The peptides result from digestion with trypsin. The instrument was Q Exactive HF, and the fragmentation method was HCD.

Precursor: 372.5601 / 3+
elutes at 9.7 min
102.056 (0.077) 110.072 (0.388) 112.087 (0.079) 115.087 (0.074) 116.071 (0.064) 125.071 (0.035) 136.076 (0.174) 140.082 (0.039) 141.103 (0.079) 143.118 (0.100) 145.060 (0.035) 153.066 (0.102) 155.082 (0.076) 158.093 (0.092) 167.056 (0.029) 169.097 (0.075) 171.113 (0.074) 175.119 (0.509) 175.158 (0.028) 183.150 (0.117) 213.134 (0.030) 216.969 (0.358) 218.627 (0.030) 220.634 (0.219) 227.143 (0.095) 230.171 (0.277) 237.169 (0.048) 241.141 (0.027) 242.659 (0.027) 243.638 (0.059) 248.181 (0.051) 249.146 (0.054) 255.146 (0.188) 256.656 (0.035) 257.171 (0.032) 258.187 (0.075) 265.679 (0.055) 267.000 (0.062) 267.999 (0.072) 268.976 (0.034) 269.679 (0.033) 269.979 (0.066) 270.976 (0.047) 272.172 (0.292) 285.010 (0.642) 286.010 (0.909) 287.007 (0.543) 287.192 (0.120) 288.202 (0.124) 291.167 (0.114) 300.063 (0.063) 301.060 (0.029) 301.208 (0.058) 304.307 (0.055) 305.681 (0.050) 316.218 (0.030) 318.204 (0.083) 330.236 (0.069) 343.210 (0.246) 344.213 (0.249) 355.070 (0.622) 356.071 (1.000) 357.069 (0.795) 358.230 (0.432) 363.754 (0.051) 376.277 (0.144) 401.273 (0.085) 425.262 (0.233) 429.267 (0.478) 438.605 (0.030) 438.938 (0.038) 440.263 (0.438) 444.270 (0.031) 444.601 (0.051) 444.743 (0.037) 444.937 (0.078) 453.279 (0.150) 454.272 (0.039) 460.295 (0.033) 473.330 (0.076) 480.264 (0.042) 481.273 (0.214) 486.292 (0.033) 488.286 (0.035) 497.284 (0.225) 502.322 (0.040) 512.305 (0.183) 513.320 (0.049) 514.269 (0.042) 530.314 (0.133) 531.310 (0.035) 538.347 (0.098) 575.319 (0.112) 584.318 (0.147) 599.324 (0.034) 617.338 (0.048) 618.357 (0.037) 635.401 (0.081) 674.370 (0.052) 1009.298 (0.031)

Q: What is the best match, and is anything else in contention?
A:
1) (tmt)-NHPLHIR [very high, 99%]

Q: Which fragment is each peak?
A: imm(H) at 110.072, imm(R-NH3) at 112.087, y1-NH3 at 158.093, y1 at 175.119, y3(2+) at 213.134, whole tag at 230.171, b2(2+) at 241.141, y4(2+) at 269.679, y2 at 288.202, a1 at 316.218, y5(2+) at 318.204, b1 at 344.213, y3 at 425.262, a2 at 453.279, b2 at 481.273, y4 at 538.347, y5 at 635.401
Likely interfering peptide: (tmt)-GAATSGPAPR/3 at m/z 371.88, with y2 at 272.172, y3 at 343.210, b2 at 358.230, b3 at 429.267, y4 at 440.263, y5 at 497.284, b4 at 530.314, y6 at 584.318, b6 at 674.370